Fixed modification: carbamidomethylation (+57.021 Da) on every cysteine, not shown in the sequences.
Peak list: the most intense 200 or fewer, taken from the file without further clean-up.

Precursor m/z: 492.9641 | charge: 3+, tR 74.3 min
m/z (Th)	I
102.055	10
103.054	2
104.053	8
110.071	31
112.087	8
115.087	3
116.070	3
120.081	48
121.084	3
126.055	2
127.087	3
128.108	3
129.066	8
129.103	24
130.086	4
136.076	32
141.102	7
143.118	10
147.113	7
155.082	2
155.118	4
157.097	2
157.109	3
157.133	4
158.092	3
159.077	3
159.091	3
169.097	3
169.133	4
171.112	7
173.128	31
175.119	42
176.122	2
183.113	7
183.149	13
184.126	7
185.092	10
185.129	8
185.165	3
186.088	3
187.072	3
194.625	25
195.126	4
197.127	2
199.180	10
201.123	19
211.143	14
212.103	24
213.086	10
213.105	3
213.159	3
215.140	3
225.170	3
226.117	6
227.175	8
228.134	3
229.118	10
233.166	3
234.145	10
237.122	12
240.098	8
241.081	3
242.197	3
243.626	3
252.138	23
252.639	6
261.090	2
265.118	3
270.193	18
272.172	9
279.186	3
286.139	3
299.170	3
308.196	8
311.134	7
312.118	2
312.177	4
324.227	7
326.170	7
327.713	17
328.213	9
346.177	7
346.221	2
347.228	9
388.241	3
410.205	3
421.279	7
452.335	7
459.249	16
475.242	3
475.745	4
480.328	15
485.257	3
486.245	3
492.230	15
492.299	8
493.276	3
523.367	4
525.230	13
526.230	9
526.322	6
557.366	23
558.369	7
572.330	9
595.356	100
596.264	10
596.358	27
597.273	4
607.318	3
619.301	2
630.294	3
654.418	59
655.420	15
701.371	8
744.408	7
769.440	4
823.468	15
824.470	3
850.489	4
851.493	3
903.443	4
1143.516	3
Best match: RLPLDIDPPIISK, probability 99%
PTMs: none
Calculated monoisotopic mass: 1475.8712 Da
Mass error: -0.5 ppm
Cleavages seen: 10 of 12
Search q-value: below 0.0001
Taxon: Myxococcus xanthus
Labelled peaks: b5 (595.356); y6 (654.418); b3-H2O++ (175.119); b5 iso1 (596.358); y1-H2O (129.103); y5 (557.366); b2 (270.193); y6++ (327.713); b7 (823.468); b4 (480.328); y6 iso1 (655.420); y2 (234.145); y3 (347.228); y6++ iso1 (328.213); internal PPI (308.196); imm. R-NH3 (112.087); internal PPII (421.279); internal PLD (326.170); internal LPL (324.227); y1 (147.113); y5 iso1 (558.369); b3++ (184.126); a4 (452.335); y1-NH3 (130.086); y7 (769.440); a2 (242.197); y5++ (279.186); b7 iso1 (824.470); b2-NH3++ (127.087)

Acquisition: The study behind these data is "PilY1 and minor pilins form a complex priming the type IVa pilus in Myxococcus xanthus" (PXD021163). The sample material stems from Myxococcus xanthus DK 1622. Digestion protease: trypsin. Acquired on Q Exactive.